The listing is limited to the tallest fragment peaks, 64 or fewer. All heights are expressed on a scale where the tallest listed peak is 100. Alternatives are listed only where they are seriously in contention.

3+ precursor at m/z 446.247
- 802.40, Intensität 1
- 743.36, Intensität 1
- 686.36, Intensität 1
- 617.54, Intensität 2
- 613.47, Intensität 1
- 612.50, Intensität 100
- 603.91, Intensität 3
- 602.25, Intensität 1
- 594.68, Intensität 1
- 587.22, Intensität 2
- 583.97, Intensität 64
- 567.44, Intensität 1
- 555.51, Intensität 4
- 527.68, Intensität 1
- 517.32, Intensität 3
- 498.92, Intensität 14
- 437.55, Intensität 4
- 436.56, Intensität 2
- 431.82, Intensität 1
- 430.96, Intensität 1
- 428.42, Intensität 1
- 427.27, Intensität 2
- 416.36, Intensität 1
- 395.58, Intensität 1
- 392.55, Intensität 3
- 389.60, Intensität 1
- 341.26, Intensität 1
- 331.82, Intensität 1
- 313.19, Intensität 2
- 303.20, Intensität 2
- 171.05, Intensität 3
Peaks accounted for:
171.05  b2+
313.19  a4+
498.92  y10++
517.32  b6-H2O+
555.51  y11++
583.97  y12++
612.50  y13++
Peptide: LGGIGHAEGEIVGK
Reliability: firm
Could also be: -
Modified residues: none; Calculated mass: 1335.7147 Da; Backbone bonds with an ion: 4 of 13; Observed mass: 1335.719 Da

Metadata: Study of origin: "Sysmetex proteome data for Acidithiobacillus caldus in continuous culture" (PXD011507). The biological material was derived from Acidithiobacillus caldus. Reference proteome of the acidophilic sulfur-oxidising bacterium Acidithiobacillus caldus grown axenically in continuous culture, part of a biomining project studying planktonic and biofilm cells of single and mixed acidophile cultures on chalcopyrite. The sample: strain: DSM 8584; genome: GCF_000175575.2; setting: axenic continuous culture, 38 °C; medium: Mackintosh basal salt medium with 5 mM potassium tetrathionate, pH 2.0. Protein cleavage by trypsin. Spectra from LTQ Orbitrap Elite, fragmentation method CID. The fragment scans are low resolution (about ±0.5 m/z).